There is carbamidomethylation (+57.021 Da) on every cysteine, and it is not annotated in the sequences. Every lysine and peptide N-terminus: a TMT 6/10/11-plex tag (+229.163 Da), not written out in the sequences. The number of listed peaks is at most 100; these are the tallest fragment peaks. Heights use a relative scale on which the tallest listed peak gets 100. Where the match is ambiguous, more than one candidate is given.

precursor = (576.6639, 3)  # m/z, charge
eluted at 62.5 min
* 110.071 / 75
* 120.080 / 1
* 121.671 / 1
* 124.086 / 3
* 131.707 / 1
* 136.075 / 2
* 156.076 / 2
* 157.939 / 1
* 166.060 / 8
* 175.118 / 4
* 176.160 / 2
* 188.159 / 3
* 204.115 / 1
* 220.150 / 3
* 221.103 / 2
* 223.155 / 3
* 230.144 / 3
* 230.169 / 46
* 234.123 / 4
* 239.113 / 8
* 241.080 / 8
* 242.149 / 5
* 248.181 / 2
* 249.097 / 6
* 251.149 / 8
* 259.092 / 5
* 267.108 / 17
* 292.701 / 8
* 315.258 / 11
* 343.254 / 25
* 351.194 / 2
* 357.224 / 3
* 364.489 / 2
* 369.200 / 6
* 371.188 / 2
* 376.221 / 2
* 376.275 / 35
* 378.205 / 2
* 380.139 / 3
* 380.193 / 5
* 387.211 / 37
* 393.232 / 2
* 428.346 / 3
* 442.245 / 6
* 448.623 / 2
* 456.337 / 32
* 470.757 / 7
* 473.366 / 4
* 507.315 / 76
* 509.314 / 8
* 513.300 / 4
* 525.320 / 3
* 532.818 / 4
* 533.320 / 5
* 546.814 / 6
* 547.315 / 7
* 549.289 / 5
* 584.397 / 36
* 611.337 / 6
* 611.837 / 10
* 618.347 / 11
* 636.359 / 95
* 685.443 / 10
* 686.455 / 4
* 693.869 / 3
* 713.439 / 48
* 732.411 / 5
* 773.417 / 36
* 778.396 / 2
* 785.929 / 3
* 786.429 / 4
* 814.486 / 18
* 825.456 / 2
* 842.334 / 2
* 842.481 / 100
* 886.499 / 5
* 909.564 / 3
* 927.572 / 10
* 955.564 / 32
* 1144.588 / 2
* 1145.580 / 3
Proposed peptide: LLQEEIHEMK [0.99]
Formula: C71[13C]8H132N16[15N]2O22S | Monoisotopic mass: 1726.9693 Da | Share of listed intensity explained: 85% | Bonds covered: 9 of 9 | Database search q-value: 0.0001 | Protein match: Isoform 2 of Inhibitor of nuclear factor kappa-B kinase-interacting protein (Ikbip, Q9DBZ1-2) | Protein positions: 118-127 | Precursor neutral mass: 1726.970 Da
Ion assignments: b5 842.481 | y3 636.359 | y2 507.315 | imm(H) 110.071 | b4 713.439 | intact tag 230.169 | y4++ 387.211 | b3 584.397 | y4 773.417 | y1 376.275 | b2 456.337 | b6 955.564 | b1 343.254 | a5 814.486 | int(HE) 267.108 | a1 315.258 | y3-H2O 618.347 | a6 927.572 | a4 685.443 | b8++ isotope 611.837 | int(IH) 251.149 | int(EE-H2O) 241.080 | int(HE-CO) 239.113 | b7++ isotope 547.315 | b8++ 611.337 | int(HE-H2O) 249.097 | b7++ 546.814 | int(EIH) 380.193 | int(LQ) 242.149 | int(EE) 259.092 | y5 886.499 | int(IH-CO) 223.155 | a2 428.346 | b5-NH3 825.456 | y7 1144.588 | y4-H2O++ 378.205

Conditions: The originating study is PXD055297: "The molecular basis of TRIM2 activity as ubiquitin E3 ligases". Organisms in this study: Homo sapiens and Mus musculus. Conditions of this sample: method: TMT isobaric labelling, high pH reversed-phase fractionation, nanoLC-MS/MS DDA; fraction: fraction 11. The protease here was trypsin. Dissociation method: HCD.